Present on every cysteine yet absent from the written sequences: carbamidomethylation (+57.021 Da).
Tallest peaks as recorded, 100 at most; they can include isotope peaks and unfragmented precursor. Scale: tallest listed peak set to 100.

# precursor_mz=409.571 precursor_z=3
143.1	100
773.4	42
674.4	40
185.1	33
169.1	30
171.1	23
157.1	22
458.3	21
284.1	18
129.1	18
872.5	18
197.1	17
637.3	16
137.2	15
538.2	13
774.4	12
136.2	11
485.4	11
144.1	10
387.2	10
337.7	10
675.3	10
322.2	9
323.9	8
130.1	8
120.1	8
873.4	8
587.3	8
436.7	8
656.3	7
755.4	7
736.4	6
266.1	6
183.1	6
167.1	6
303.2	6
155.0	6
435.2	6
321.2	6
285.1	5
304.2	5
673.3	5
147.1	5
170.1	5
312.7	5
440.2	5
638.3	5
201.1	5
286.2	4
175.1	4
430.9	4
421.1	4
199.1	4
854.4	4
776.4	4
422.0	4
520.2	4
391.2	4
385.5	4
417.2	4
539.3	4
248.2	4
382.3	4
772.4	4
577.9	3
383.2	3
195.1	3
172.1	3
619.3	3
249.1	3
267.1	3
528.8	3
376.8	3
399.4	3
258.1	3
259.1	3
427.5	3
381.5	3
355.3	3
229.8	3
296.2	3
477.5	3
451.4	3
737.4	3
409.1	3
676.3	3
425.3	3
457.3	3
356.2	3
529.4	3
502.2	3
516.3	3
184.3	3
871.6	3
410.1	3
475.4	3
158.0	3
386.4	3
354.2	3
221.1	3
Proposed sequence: GISPVVSEHR(+10)K(+8) [99%]
Molecular formula: C40[13C]12H89N11[15N]6O16 | Calculated monoisotopic mass: 1225.6898 Da
Fragment matches: 155.0 is y1 +K(+8), 321.2 is y2 +R(+10), 458.3 is y3 +H, 587.3 is y4 +E, 674.4 is y5 +S, 337.7 is y5++, 773.4 is y6 +V, 387.2 is y6++, 872.5 is y7 +V, 485.4 is y8++ +P, 323.9 is y8+++, 171.1 is b2 +GI, 258.1 is b3 +S, 137.2 is y1-H2O, 143.1 is a2, 675.3 is y5 iso1, 774.4 is y6 iso1, 873.4 is y7 iso1

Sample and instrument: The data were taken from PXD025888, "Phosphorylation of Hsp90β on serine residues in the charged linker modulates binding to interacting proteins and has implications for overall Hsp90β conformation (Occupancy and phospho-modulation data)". The sample derives from Homo sapiens. Run on Orbitrap Fusion. Expect fragment mass errors of up to 0.5 m/z.